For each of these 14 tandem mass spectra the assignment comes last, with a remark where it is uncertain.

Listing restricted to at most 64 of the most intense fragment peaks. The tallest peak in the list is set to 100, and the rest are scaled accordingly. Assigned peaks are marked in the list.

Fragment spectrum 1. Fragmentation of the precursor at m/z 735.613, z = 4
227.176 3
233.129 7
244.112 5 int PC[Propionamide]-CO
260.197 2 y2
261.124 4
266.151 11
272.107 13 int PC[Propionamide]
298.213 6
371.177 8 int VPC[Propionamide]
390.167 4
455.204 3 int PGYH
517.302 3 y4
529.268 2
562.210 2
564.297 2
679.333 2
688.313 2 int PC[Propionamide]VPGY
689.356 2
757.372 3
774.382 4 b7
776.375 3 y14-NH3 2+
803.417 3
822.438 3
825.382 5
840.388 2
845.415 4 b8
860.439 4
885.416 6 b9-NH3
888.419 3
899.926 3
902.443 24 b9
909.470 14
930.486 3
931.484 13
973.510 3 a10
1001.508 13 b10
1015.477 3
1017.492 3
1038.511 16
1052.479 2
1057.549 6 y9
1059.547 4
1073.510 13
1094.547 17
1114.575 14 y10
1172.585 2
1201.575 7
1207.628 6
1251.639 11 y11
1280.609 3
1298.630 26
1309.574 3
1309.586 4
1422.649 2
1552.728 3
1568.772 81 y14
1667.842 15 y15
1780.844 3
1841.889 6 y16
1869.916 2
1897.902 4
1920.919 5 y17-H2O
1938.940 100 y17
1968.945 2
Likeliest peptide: SKEIMNAAGVPC[Propionamide]VPGYHGPEQSVEQLK
Est. probability: 0.35
Neutral mass: 2938.423 Da

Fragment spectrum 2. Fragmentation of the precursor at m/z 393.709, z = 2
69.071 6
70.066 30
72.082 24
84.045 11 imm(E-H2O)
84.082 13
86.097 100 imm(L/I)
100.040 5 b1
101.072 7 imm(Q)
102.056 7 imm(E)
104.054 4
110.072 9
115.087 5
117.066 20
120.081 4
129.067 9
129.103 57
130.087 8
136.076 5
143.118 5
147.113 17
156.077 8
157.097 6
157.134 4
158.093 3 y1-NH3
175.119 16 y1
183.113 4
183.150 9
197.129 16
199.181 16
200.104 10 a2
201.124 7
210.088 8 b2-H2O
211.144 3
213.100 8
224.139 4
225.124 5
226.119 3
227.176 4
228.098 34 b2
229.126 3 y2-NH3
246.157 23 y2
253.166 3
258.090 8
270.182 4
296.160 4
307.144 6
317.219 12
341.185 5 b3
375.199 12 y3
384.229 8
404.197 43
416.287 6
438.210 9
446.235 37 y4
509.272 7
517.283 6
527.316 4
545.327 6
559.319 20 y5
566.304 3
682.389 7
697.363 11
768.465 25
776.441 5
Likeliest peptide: [Formyl]-AQLAEAR
Est. probability: 0.85
Modifications: formylation on the N-terminus
Molecular formula: C32H55N11O12
Matched intensity: 38%
Neutral mass: 785.403 Da
Order taken from the database: none

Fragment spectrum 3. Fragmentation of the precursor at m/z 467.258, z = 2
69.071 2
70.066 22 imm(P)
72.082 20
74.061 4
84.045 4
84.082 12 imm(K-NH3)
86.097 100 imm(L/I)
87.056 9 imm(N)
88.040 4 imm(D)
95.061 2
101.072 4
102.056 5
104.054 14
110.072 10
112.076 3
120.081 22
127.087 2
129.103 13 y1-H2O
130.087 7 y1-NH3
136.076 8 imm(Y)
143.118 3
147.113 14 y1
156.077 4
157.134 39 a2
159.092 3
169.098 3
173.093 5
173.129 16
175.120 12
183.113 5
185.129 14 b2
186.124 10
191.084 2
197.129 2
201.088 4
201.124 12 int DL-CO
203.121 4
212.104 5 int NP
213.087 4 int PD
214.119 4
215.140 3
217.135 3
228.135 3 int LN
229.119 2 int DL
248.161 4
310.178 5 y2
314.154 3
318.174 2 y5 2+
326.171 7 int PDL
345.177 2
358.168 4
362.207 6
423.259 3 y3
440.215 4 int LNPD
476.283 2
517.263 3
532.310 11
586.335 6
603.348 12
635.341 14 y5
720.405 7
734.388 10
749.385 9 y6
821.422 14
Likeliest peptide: ALNPDLYK
Est. probability: 0.60
Neutral mass: 932.501 Da

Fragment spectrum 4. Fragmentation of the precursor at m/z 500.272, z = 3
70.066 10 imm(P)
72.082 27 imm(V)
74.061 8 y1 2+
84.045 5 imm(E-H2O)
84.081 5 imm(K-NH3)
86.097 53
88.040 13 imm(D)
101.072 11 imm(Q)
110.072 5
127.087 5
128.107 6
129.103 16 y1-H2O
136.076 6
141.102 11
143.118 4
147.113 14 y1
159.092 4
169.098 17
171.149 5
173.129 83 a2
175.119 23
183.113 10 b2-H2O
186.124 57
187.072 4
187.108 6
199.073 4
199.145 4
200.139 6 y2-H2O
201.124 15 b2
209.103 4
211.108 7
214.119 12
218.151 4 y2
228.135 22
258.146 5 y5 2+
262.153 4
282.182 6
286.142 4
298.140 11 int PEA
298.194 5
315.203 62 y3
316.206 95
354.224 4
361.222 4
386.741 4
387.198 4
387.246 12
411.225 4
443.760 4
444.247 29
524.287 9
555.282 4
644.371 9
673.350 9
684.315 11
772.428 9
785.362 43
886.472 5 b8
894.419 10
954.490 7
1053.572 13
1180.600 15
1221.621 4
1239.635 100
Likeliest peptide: TVQAKSRDPEAPAK with an M+1 precursor
Est. probability: 0.35
Neutral mass: 1497.794 Da (M+1 peak)

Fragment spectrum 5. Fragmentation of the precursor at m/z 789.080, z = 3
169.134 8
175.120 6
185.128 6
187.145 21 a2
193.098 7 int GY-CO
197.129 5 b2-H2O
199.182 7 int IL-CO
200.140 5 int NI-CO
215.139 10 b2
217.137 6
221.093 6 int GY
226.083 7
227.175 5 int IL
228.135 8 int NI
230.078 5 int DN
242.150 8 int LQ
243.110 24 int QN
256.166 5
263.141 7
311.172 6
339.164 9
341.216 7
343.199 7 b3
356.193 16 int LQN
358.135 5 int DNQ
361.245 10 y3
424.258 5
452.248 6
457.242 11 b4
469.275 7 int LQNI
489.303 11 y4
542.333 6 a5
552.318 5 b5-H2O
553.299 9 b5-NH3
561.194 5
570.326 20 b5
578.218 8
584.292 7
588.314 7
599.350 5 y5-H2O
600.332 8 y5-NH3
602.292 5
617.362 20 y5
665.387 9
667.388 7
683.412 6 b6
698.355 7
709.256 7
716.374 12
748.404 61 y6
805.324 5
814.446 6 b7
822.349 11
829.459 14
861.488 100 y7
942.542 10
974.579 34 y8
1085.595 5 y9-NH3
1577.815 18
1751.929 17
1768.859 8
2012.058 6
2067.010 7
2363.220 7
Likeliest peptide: TLQNILMGYDNQIIMQQTLK
Est. probability: 0.99
Modifications: none
Molecular formula: C103H173N27O32S2
Matched intensity: 64%
Neutral mass: 2364.218 Da
Order taken from the database: T1-L2, G8-Q12, T18-K20

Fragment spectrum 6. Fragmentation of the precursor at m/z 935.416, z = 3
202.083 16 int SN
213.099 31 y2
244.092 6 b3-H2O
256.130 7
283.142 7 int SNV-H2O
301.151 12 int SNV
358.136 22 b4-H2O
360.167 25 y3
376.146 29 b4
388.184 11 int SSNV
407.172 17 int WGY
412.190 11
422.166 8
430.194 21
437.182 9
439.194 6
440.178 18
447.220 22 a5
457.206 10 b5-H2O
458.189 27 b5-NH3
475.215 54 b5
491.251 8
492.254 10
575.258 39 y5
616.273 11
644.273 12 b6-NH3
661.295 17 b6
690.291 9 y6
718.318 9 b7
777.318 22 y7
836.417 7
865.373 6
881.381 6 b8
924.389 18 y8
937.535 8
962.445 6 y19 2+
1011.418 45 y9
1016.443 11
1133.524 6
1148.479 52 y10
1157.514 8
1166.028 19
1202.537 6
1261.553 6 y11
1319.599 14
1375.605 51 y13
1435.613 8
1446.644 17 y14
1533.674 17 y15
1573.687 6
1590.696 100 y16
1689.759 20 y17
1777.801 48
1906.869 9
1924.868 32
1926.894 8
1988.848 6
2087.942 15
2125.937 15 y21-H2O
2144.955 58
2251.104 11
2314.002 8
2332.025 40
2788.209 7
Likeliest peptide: SSSNVWGYFSVGSAGGIHSFSDSQFGH
Est. probability: 0.99
Modifications: none
Molecular formula: C125H170N34O41
Matched intensity: 62%
Neutral mass: 2803.226 Da
Order taken from the database: S1-N4, F9-S10, S23-Q24, G26-H27

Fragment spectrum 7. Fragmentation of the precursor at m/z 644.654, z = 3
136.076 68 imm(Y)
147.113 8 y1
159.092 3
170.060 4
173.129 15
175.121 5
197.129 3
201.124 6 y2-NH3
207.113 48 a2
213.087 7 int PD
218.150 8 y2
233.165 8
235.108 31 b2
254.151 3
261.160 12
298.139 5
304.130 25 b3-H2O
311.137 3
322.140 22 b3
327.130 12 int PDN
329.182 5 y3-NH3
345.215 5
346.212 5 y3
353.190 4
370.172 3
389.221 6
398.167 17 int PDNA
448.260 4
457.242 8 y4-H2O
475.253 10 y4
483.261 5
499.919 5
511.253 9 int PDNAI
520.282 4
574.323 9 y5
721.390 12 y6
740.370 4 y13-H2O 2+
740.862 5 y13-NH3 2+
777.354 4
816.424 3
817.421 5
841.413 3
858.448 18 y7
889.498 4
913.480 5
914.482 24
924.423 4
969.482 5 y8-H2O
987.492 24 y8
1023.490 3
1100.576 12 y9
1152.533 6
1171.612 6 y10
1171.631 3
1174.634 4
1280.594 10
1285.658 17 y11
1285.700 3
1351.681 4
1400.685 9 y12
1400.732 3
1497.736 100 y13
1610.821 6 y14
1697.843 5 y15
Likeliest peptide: YASLPDNAIEHFVEQAK
Est. probability: 0.99
Modifications: none
Molecular formula: C87H130N22O28
Matched intensity: 74%
Neutral mass: 1930.940 Da
Order taken from the database: Y1-A2

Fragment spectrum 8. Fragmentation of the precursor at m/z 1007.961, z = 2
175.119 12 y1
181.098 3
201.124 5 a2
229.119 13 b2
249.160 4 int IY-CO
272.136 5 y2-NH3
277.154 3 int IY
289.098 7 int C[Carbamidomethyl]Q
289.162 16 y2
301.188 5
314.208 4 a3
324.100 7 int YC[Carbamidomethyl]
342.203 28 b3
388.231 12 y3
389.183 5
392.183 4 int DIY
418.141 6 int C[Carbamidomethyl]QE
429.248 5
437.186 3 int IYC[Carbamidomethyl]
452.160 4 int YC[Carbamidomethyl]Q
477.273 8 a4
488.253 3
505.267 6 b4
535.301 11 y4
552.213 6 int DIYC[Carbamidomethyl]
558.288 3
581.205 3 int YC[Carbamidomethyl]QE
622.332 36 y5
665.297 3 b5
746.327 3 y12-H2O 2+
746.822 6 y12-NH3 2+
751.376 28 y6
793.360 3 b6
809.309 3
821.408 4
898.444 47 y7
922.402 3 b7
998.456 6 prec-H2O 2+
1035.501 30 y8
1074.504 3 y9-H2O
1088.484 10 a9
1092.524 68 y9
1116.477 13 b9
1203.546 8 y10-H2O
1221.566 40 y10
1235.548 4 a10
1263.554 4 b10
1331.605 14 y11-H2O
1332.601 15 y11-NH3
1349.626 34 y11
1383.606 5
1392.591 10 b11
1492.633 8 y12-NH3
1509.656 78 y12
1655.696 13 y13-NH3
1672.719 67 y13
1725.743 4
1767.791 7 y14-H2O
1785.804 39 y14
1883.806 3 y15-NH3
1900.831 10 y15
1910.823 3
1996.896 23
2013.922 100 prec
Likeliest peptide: LDIYC[Carbamidomethyl]QEGHFESFVNR with an M+1 precursor
Est. probability: 0.99
Modifications: carbamidomethylation on C5
Molecular formula: C89H128N24O28S
Matched intensity: 93%
Neutral mass: 2013.907 Da (M+1 peak)
Order taken from the database: none

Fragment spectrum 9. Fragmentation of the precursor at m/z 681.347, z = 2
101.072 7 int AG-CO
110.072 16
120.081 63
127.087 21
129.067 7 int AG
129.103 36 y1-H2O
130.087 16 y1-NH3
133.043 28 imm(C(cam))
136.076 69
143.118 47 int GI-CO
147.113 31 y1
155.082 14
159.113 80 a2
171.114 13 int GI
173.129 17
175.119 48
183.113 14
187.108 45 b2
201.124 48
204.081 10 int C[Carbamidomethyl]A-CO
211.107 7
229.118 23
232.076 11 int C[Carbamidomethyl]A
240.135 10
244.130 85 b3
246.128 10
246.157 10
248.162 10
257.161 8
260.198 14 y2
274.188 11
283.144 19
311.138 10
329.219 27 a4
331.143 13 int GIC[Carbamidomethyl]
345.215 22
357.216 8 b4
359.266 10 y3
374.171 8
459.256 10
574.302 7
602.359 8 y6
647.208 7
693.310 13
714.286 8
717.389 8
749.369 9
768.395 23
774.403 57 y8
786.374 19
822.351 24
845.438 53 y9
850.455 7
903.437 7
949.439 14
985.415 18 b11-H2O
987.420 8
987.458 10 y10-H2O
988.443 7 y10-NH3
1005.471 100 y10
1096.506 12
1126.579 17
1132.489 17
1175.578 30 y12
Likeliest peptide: SVGIC[Carbamidomethyl]AGS[Formyl]GADVLK
Est. probability: 0.90
Modifications: carbamidomethylation on C5 and formylation on S8
Molecular formula: C56H96N16O21S
Matched intensity: 54%
Neutral mass: 1360.679 Da
Order taken from the database: S1-V2, G7-S8, G9-D11

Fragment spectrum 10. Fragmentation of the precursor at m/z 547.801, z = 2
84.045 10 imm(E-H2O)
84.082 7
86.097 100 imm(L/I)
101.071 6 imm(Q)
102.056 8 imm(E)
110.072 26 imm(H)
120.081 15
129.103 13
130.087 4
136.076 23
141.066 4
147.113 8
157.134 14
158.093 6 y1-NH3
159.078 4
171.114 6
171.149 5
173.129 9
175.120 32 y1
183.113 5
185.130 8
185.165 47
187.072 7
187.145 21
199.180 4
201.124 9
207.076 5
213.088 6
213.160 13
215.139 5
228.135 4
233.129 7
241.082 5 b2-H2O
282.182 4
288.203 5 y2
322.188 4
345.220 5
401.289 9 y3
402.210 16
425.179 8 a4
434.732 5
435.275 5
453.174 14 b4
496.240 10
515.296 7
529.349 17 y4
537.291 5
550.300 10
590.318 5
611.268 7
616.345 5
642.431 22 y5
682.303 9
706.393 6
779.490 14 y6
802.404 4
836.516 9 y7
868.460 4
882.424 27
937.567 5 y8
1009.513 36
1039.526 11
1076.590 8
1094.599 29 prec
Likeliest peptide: [Formyl]-ETGHIQILR
Est. probability: 0.75
Runners-up: ET[Formyl]GHIQILR (confidence 0.10)
Neutral mass: 1093.587 Da

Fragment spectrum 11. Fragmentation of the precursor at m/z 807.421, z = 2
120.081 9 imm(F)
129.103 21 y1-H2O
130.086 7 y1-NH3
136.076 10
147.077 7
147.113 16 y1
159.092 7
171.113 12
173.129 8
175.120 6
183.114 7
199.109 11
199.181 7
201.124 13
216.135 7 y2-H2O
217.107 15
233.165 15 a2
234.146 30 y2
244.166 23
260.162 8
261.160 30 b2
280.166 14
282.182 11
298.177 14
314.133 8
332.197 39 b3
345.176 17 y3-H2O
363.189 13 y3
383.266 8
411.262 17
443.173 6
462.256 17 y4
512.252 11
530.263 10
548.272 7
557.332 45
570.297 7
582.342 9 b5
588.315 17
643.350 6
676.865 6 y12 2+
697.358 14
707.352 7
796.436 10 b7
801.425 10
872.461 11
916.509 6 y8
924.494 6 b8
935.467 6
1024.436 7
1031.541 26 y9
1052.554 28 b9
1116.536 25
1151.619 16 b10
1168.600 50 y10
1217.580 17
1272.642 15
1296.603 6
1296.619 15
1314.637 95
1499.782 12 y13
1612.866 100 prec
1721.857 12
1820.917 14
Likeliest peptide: LFALHDVQQVVESK with an M+1 precursor
Est. probability: 0.90
Modifications: none
Molecular formula: C73H117N19O22
Matched intensity: 46%
Neutral mass: 1612.827 Da (M+1 peak)
Order taken from the database: none

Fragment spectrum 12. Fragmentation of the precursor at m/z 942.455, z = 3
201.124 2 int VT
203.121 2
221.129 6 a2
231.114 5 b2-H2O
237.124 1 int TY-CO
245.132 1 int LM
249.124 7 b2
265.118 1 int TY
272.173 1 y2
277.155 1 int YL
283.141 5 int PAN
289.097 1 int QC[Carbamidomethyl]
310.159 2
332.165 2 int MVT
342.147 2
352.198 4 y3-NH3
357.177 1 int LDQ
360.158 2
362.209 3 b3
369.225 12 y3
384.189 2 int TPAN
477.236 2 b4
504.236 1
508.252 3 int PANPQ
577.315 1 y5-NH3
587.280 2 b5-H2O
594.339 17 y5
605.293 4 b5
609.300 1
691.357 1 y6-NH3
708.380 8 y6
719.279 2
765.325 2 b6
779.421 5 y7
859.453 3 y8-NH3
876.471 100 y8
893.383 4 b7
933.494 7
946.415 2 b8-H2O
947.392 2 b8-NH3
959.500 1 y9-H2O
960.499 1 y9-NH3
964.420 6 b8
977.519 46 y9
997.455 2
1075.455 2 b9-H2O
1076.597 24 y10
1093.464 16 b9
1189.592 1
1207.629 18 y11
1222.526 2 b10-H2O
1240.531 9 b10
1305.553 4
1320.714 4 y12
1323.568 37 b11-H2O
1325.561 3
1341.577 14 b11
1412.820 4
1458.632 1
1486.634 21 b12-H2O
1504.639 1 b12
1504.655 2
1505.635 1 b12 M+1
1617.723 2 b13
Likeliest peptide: TFLDQC[Carbamidomethyl]QAEFTYLMVTPANPQPPR with an M+1 precursor
Est. probability: 0.99
Modifications: carbamidomethylation on C6
Molecular formula: C126H190N32O38S2
Matched intensity: 92%
Neutral mass: 2824.343 Da (M+1 peak)
Order taken from the database: T1-F2, P20-Q21, P23-R24

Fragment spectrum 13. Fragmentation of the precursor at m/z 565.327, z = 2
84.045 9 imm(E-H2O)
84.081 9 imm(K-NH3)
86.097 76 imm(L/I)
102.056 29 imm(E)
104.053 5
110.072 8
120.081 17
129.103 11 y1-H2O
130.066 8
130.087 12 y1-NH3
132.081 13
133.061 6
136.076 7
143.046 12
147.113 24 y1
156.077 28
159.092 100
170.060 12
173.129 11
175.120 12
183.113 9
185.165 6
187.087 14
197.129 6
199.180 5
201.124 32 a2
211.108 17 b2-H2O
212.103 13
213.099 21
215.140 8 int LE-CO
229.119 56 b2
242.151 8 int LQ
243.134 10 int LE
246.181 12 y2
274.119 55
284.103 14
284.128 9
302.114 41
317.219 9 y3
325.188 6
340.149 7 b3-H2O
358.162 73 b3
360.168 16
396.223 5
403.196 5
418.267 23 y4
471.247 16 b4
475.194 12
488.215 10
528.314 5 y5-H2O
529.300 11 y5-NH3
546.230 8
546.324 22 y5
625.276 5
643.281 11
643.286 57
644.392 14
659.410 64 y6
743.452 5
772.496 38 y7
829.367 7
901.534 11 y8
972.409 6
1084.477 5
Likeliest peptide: [Formyl]-SLEILQTAVK
Est. probability: 0.70
Runners-up: S[Formyl]LEILQTAVK (confidence 0.20)
Neutral mass: 1128.639 Da

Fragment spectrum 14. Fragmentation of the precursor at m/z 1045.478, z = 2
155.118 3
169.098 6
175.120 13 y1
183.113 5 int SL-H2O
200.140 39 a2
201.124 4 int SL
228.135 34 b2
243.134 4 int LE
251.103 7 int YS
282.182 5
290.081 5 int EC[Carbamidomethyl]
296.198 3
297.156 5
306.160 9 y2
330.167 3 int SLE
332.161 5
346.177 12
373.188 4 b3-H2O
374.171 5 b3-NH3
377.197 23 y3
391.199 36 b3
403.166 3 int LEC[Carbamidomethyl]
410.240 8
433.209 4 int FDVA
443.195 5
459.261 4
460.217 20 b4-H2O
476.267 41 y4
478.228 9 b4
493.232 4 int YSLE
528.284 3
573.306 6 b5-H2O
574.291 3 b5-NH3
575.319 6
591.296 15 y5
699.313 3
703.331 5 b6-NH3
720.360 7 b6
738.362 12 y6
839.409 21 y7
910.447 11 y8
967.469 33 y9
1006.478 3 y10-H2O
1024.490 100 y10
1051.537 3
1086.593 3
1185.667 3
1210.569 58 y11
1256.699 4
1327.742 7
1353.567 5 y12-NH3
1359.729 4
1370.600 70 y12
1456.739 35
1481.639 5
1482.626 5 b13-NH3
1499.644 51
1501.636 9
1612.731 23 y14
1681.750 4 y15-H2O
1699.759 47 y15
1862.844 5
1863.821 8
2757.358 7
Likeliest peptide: NLYSLEC[Carbamidomethyl]WGGATFDVAMR
Est. probability: 0.99
Modifications: carbamidomethylation on C7
Molecular formula: C92H136N24O28S2
Matched intensity: 77%
Neutral mass: 2088.941 Da
Order taken from the database: N1-L2, L5-E6

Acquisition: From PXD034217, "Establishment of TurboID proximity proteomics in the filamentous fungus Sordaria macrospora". In terms of species, the sample is from Sordaria macrospora. Enzyme: trypsin. What were the spectra measured on? Q Exactive HF. Peaks come from MaxQuant's processed lists, in which most multiply charged fragments are given as 1+.